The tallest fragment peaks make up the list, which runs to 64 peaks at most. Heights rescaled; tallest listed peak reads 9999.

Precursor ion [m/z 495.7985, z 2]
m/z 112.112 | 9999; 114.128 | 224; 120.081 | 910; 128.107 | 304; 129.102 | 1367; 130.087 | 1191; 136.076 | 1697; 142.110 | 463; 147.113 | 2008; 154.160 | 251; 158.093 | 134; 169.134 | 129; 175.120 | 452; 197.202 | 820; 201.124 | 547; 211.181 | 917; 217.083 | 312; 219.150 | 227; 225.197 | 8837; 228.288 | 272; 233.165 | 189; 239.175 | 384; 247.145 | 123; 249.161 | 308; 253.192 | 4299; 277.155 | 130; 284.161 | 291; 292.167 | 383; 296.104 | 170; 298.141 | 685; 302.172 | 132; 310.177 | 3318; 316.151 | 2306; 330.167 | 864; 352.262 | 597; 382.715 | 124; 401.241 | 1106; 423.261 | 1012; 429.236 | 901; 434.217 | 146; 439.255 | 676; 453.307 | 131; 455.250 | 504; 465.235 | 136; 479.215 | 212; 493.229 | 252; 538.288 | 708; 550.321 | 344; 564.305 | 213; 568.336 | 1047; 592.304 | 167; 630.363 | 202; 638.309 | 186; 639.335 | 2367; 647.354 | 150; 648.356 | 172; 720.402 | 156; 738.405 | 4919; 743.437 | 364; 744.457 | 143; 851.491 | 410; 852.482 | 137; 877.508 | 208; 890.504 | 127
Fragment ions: 112.112: a1+, 129.102: y1-H2O+, 130.087: y1-NH3+, 136.076: Y immonium, 147.113: y1+, 201.124: internal-VT, 217.083: internal-TD, 225.197: a2+, 249.161: internal-IY-CO, 253.192: b2+, 277.155: internal-IY, 292.167: y2-H2O+, 298.141: internal-VTD-H2O, 310.177: y2+, 316.151: internal-VTD, 330.167: internal-TDI, 352.262: b3+, 423.261: y3+, 429.236: internal-LVTD, 453.307: b4+, 493.229: internal-TDIY, 538.288: y4+, 550.321: b5-H2O+, 568.336: b5+, 639.335: y5+, 738.405: y6+, 851.491: y7+
Likeliest peptide: [Delta:H(2)C(2)]-ILVTDIYK (likely, 80%)

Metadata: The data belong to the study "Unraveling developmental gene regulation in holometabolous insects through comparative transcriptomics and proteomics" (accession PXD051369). In terms of species, the sample is from Bombyx mori. Sample details: material: whole animal; time: pupa, day 3 post-pupation; stage: pupa. Cleavage enzyme: trypsin. How were the spectra acquired? On Orbitrap Exploris 480, using HCD.